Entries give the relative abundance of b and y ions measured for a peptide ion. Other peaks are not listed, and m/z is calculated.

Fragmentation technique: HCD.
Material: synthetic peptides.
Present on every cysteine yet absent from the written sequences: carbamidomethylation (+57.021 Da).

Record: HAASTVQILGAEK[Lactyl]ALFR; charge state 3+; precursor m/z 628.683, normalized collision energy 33
productMz 175.119, ab 0.16, annotation y1
productMz 209.103, ab 0.05, annotation b2
productMz 280.140, ab 0.02, annotation b3
productMz 284.148, ab 0.09, annotation b6++
productMz 322.187, ab 0.17, annotation y2
productMz 348.177, ab 0.12, annotation b7++
productMz 353.716, ab 0.02, annotation y5++
productMz 367.172, ab 0.02, annotation b4
productMz 404.719, ab 0.07, annotation b8++
productMz 418.237, ab 0.01, annotation y6++
productMz 435.271, ab 0.08, annotation y3
productMz 453.756, ab 0.01, annotation y7++
productMz 461.261, ab 0.02, annotation b9++
productMz 468.220, ab 0.14, annotation b5
productMz 489.772, ab 0.02, annotation b10++
productMz 506.309, ab 0.15, annotation y4
productMz 538.809, ab 0.02, annotation y9++
productMz 567.289, ab 0.20, annotation b6
productMz 695.347, ab 0.59, annotation b7
productMz 706.425, ab 0.17, annotation y5
productMz 808.431, ab 0.26, annotation b8
productMz 835.467, ab 0.16, annotation y6
productMz 855.465, ab 0.01, annotation b16++
productMz 906.504, ab 0.15, annotation y7
productMz 921.515, ab 0.05, annotation b9
productMz 963.526, ab 1.00, annotation y8
productMz 978.537, ab 0.02, annotation b10
productMz 1049.574, ab 0.02, annotation b11
productMz 1076.610, ab 0.27, annotation y9
productMz 1178.616, ab 0.04, annotation b12
productMz 1189.694, ab 0.09, annotation y10
productMz 1317.753, ab 0.01, annotation y11

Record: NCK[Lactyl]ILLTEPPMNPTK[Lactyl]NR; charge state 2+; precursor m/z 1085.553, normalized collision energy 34
productMz 175.119, ab 0.09, annotation y1
productMz 289.162, ab 0.02, annotation y2
productMz 687.378, ab 0.11, annotation y5
productMz 801.421, ab 0.02, annotation y6
productMz 932.462, ab 0.02, annotation y7
productMz 1029.515, ab 0.05, annotation y8
productMz 1126.567, ab 1.00, annotation y9
productMz 1255.610, ab 0.13, annotation y10
productMz 1356.658, ab 0.26, annotation y11
productMz 1469.742, ab 0.17, annotation y12
productMz 1582.826, ab 0.13, annotation y13
productMz 1695.910, ab 0.06, annotation y14

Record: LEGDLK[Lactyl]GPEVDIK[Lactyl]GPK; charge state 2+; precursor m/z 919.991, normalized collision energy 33
productMz 147.113, ab 0.11, annotation y1
productMz 243.134, ab 0.19, annotation b2
productMz 244.166, ab 0.09, annotation y2
productMz 300.155, ab 0.04, annotation b3
productMz 301.187, ab 0.15, annotation y3
productMz 415.182, ab 0.22, annotation b4
productMz 501.303, ab 0.24, annotation y4
productMz 528.266, ab 0.04, annotation b5
productMz 614.387, ab 0.19, annotation y5
productMz 656.361, ab 0.04, annotation y11++
productMz 729.414, ab 0.13, annotation y6
productMz 828.483, ab 0.09, annotation y7
productMz 957.525, ab 0.03, annotation y8
productMz 1054.578, ab 0.36, annotation y9
productMz 1111.599, ab 1.00, annotation y10
productMz 1225.595, ab 0.08, annotation b11
productMz 1311.715, ab 0.26, annotation y11

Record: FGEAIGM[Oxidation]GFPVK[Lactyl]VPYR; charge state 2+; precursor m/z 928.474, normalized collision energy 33
productMz 175.119, ab 0.14, annotation y1
productMz 205.097, ab 0.16, annotation b2
productMz 334.140, ab 0.25, annotation b3
productMz 338.182, ab 0.02, annotation y2
productMz 405.177, ab 0.31, annotation b4
productMz 435.235, ab 0.52, annotation y3
productMz 518.261, ab 0.02, annotation b5
productMz 534.303, ab 0.17, annotation y4
productMz 722.318, ab 0.01, annotation b7
productMz 734.420, ab 0.13, annotation y5
productMz 779.339, ab 0.02, annotation b8
productMz 833.488, ab 0.03, annotation y6
productMz 926.408, ab 0.03, annotation b9
productMz 930.541, ab 1.00, annotation y7
productMz 1077.609, ab 0.13, annotation y8
productMz 1122.529, ab 0.01, annotation b11
productMz 1134.631, ab 0.44, annotation y9
productMz 1281.666, ab 0.05, annotation y10
productMz 1338.688, ab 0.32, annotation y11
productMz 1421.713, ab 0.01, annotation b13
productMz 1451.771, ab 0.05, annotation y12
productMz 1522.809, ab 0.01, annotation y13

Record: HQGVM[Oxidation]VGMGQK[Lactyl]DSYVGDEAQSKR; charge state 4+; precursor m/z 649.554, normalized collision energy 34
productMz 175.119, ab 0.14, annotation y1
productMz 211.611, ab 0.04, annotation b4++
productMz 240.133, ab 0.01, annotation y6+++
productMz 259.656, ab 0.01, annotation y4++
productMz 266.125, ab 0.11, annotation b2
productMz 285.129, ab 0.45, annotation b5++
productMz 295.174, ab 0.02, annotation y5++
productMz 303.214, ab 0.03, annotation y2
productMz 323.146, ab 0.04, annotation b3
productMz 334.663, ab 0.10, annotation b6++
productMz 359.696, ab 0.04, annotation y6++
productMz 363.174, ab 0.25, annotation b7++
productMz 390.246, ab 0.12, annotation y3
productMz 417.209, ab 0.03, annotation y7++
productMz 422.215, ab 0.47, annotation b4
productMz 428.694, ab 0.01, annotation b8++
productMz 445.720, ab 0.11, annotation y8++
productMz 457.205, ab 0.02, annotation b9++
productMz 495.254, ab 0.14, annotation y9++
productMz 518.305, ab 0.09, annotation y4
productMz 518.918, ab 0.04, annotation y13+++
productMz 521.234, ab 0.01, annotation b10++
productMz 561.604, ab 0.02, annotation y14+++
productMz 569.250, ab 0.60, annotation b5
productMz 569.261, ab 0.60, annotation b15+++
productMz 576.786, ab 0.08, annotation y10++
productMz 580.611, ab 0.01, annotation y15+++
productMz 588.268, ab 0.02, annotation b16+++
productMz 589.342, ab 0.19, annotation y5
productMz 620.302, ab 0.15, annotation y11++
productMz 621.292, ab 0.04, annotation b11++
productMz 624.292, ab 0.01, annotation y16+++
productMz 643.299, ab 0.01, annotation y17+++
productMz 668.318, ab 0.10, annotation b6
productMz 677.815, ab 0.23, annotation y12++
productMz 678.805, ab 0.06, annotation b12++
productMz 718.384, ab 0.24, annotation y6
productMz 722.321, ab 0.01, annotation b13++
productMz 725.333, ab 0.53, annotation y19+++
productMz 725.340, ab 0.53, annotation b7
productMz 777.873, ab 0.29, annotation y13++
productMz 833.411, ab 0.21, annotation y7
productMz 841.903, ab 0.04, annotation y14++
productMz 853.387, ab 0.05, annotation b15++
productMz 856.380, ab 0.13, annotation b8
productMz 870.413, ab 0.29, annotation y15++
productMz 890.433, ab 1.00, annotation y8
productMz 913.402, ab 0.06, annotation b9
productMz 935.934, ab 0.08, annotation y16++
productMz 964.444, ab 0.09, annotation y17++
productMz 989.501, ab 0.41, annotation y9
productMz 1013.979, ab 0.03, annotation y18++
productMz 1041.460, ab 0.07, annotation b10
productMz 1152.564, ab 0.13, annotation y10
productMz 1239.596, ab 0.20, annotation y11
productMz 1241.577, ab 0.05, annotation b11
productMz 1354.623, ab 0.18, annotation y12
productMz 1356.604, ab 0.05, annotation b12
productMz 1554.739, ab 0.05, annotation y13

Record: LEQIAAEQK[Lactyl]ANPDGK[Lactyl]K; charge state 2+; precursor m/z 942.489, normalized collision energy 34
productMz 147.113, ab 0.10, annotation y1
productMz 243.134, ab 0.29, annotation b2
productMz 347.229, ab 0.10, annotation y2
productMz 371.193, ab 0.82, annotation b3
productMz 404.250, ab 0.29, annotation y3
productMz 484.277, ab 0.10, annotation b4
productMz 519.277, ab 0.09, annotation y4
productMz 555.314, ab 0.10, annotation b5
productMz 616.330, ab 1.00, annotation y5
productMz 730.373, ab 0.27, annotation y6
productMz 801.410, ab 0.37, annotation y7
productMz 1001.526, ab 0.27, annotation y8
productMz 1129.585, ab 0.15, annotation y9
productMz 1258.627, ab 0.27, annotation y10
productMz 1329.664, ab 0.51, annotation y11
productMz 1400.702, ab 0.46, annotation y12
productMz 1513.786, ab 0.09, annotation y13

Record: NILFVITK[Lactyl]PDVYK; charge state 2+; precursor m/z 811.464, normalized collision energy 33
productMz 147.113, ab 0.17, annotation y1
productMz 228.134, ab 0.91, annotation b2
productMz 310.176, ab 0.17, annotation y2
productMz 341.218, ab 0.64, annotation b3
productMz 409.245, ab 0.12, annotation y3
productMz 488.287, ab 0.18, annotation b4
productMz 587.355, ab 0.07, annotation b5
productMz 621.324, ab 1.00, annotation y5
productMz 821.440, ab 0.25, annotation y6
productMz 922.488, ab 0.34, annotation y7
productMz 1035.572, ab 0.49, annotation y8
productMz 1134.641, ab 0.37, annotation y9
productMz 1281.709, ab 0.31, annotation y10
productMz 1394.793, ab 0.13, annotation y11

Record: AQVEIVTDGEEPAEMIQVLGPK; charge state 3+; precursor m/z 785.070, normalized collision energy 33
productMz 147.113, ab 0.06, annotation y1
productMz 200.103, ab 0.59, annotation b2
productMz 244.166, ab 0.16, annotation y2
productMz 299.171, ab 0.23, annotation b3
productMz 301.187, ab 0.62, annotation y3
productMz 414.271, ab 0.31, annotation y4
productMz 428.214, ab 0.39, annotation b4
productMz 513.340, ab 0.23, annotation y5
productMz 541.298, ab 0.35, annotation b5
productMz 591.831, ab 0.36, annotation y11++
productMz 640.366, ab 0.22, annotation b6
productMz 641.398, ab 0.43, annotation y6
productMz 741.414, ab 0.06, annotation b7
productMz 754.482, ab 0.52, annotation y7
productMz 856.441, ab 0.03, annotation b8
productMz 885.523, ab 0.54, annotation y8
productMz 913.463, ab 0.05, annotation b9
productMz 1014.565, ab 0.53, annotation y9
productMz 1042.505, ab 0.09, annotation b10
productMz 1085.602, ab 0.38, annotation y10
productMz 1171.548, ab 0.13, annotation b11
productMz 1182.655, ab 1.00, annotation y11
productMz 1311.698, ab 0.10, annotation y12
productMz 1497.762, ab 0.03, annotation y14
productMz 1612.789, ab 0.04, annotation y15
productMz 1713.836, ab 0.04, annotation y16